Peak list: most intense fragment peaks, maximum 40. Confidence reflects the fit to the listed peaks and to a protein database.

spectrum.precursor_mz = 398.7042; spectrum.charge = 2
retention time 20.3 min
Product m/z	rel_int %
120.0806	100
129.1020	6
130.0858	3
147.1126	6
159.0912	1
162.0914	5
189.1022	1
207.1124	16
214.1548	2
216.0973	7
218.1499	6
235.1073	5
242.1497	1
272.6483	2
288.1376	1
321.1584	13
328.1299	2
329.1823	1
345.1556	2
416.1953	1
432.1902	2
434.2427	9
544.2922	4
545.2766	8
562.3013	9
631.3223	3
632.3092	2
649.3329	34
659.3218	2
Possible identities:
1. FSQICAK | 99%
Mods: none
Formula: C35H57N9O10S
Error: -1.3 ppm
Bond coverage: 6 of 6
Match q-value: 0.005
Protein match: ATP synthase F(1) complex subunit epsilon, mitochondrial (Atp5f1e, P56382)
Taxon: Mus musculus
Neutral mass: 795.394 Da
Order taken from the database: none
Peak assignments:
F immonium	120.0806
y1-H2O	129.1020
y1-NH3	130.0858
y1	147.1126
a2	207.1124
int(QI-CO)	214.1548
int(SQ)	216.0973
y2	218.1499
b2	235.1073
int(QI)	242.1497
int(ICA)	288.1376
y3	321.1584
int(SQI)	329.1823
b3-H2O	345.1556
int(QICA)	416.1953
int(SQIC)	432.1902
y4	434.2427
y5-NH3	545.2766
y5	562.3013
y6-H2O	631.3223
y6-NH3	632.3092
y6	649.3329

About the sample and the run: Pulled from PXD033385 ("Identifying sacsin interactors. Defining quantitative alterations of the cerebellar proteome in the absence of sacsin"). Species listed for the study: Homo sapiens and Mus musculus. Sample details: strain: C57BL/6; material: cerebellum; genotype: wild type; extract: whole tissue lysate (8 M urea); method: Orbitrap Exploris 480. The peptides come from proteins digested with trypsin. Fragmented by HCD.